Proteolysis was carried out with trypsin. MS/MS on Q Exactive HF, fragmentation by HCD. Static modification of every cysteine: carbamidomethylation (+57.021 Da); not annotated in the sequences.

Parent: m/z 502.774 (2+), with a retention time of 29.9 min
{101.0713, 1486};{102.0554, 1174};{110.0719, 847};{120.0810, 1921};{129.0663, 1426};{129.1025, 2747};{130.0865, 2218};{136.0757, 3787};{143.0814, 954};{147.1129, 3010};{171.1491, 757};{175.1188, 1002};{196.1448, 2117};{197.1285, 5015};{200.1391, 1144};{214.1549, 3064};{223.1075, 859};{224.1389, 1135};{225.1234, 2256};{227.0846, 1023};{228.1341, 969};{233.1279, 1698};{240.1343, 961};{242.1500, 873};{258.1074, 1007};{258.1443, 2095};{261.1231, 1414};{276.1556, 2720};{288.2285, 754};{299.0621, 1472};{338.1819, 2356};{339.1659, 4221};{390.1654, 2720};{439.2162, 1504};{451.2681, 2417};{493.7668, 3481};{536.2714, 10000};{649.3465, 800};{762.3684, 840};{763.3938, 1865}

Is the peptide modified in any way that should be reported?
No, none.

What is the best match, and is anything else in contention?
QLNIPYEK
Certainty: 99%

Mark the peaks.
101.0713 a1 | 102.0554 imm. E | 129.1025 y1-18 | 130.0865 y1-17 | 136.0757 imm. Y | 147.1129 y1 | 200.1391 int LN-28 | 214.1549 a2 | 224.1389 b2-18 | 225.1234 b2-17 | 228.1341 int LN | 233.1279 int PY-28 | 242.1500 b2 | 258.1443 y2-18 | 261.1231 int PY | 276.1556 y2 | 338.1819 b3-18 | 339.1659 b3-17 | 390.1654 int PYE | 439.2162 y3 | 451.2681 b4-18 | 493.7668 parent-18^2 | 536.2714 y4 | 763.3938 y6

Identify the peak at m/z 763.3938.
m/z: 763.3938 | Ion: y6 | Description: the last 6 residues (NIPYEK), charge 1+

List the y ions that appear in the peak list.
y1, y2, y3, y4 and y6.

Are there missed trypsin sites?
None were missed.

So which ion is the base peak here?
Ion y4 is the peak at m/z 536.2714: the last 4 residues (PYEK), charge 1+.